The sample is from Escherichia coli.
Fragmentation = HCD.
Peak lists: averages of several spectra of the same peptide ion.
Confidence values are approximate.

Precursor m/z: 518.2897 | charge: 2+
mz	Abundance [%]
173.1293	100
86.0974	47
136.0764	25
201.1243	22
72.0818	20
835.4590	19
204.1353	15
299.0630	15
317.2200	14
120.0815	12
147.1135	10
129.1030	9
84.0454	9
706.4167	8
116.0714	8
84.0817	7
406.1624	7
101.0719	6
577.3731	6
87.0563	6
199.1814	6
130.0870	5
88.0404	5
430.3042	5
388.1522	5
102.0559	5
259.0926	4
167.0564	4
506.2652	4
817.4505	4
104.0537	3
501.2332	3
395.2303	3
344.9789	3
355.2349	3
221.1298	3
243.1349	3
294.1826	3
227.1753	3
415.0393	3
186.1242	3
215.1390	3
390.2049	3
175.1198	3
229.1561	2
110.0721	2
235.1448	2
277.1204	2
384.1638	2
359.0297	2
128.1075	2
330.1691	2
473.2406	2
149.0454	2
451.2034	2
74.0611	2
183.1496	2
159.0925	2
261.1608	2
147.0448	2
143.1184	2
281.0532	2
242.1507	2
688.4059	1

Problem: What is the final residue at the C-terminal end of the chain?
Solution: Lysine, written K.

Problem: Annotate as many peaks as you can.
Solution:
| m/z | ion |
|---|---|
| 147.1135 | y1 +K |
| 317.2200 | y3 +GL |
| 430.3042 | y4 +L |
| 577.3731 | y5 +F |
| 706.4167 | y6 +D[Methyl] |
| 835.4590 | y7 +E |
| 201.1243 | b2 +SL |
| 330.1691 | b3 +E |
| 129.1030 | y1-H2O |
| 130.0870 | y1-NH3 |
| 688.4059 | y6-H2O |
| 817.4505 | y7-H2O |
| 173.1293 | a2 |
| 215.1390 | LE-CO internal |
| 243.1349 | LE internal |
| 259.0926 | ED[Methyl] internal |
| 261.1608 | FL internal |
| 277.1204 | D[Methyl]F internal |
| 388.1522 | ED[Methyl]F-H2O internal |
| 390.2049 | D[Methyl]FL internal |
| 406.1624 | ED[Methyl]F internal |
| 84.0454 | Imm-E-H2O |
| 84.0817 | Imm-K-NH3 |
| 86.0974 | Imm-L/I |
| 102.0559 | Imm-E |
| 120.0815 | Imm-F |

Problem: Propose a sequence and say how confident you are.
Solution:
* SLED[Methyl]FLGLK	high, 98%

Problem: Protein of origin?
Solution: Glycine cleavage system transcriptional activator (gcvA, P0A9F6), residues 43 to 51.